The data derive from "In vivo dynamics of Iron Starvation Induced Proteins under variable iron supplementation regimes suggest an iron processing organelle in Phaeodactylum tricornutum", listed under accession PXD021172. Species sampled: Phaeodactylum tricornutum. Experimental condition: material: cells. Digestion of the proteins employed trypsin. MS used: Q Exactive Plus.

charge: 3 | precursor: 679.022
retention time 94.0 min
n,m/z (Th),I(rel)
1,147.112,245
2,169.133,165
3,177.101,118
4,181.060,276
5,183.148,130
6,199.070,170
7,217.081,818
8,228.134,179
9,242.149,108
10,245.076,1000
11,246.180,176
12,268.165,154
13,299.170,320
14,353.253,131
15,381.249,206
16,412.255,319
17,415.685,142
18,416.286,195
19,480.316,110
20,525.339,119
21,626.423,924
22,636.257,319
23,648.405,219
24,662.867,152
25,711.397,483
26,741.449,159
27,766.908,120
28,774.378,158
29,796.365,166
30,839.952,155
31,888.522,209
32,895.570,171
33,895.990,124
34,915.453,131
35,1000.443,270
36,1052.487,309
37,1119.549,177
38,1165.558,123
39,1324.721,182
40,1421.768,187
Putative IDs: no confident match